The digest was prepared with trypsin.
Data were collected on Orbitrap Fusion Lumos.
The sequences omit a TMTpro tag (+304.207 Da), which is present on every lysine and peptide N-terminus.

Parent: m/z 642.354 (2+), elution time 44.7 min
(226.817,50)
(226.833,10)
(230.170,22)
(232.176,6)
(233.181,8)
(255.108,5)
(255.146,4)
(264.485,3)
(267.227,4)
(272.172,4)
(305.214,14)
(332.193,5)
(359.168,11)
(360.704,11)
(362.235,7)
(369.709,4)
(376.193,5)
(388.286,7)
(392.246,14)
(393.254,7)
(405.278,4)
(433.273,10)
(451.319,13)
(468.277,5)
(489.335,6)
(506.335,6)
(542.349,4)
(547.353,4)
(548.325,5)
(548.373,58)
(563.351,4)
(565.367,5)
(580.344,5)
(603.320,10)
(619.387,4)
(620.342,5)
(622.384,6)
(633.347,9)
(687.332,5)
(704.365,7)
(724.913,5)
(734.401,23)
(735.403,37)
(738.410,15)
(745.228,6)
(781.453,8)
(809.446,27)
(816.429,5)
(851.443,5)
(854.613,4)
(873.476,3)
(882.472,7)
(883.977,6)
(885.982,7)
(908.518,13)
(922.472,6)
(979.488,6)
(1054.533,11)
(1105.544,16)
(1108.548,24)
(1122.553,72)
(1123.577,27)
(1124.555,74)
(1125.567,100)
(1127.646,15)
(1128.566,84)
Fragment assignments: 376.19 y3+, 603.32 y6+, 704.37 y7+, 851.44 y8+, 922.47 y9+, 362.24 b1+, 433.27 b2+, 580.34 b3+, 738.41 b5+, 809.45 b6+, 908.52 b7+, 359.17 y3-NH3+, 405.28 a2+, 781.45 a6+, 633.35 p-H2O++, 305.21 tag ion
Potential peptides:
* GAFTGAVSNR 0.90
Calculated mass: 1282.6954 Da; Matched intensity: 16%; Bond coverage: 7 of 9; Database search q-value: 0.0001; Measured neutral mass: 1282.693 Da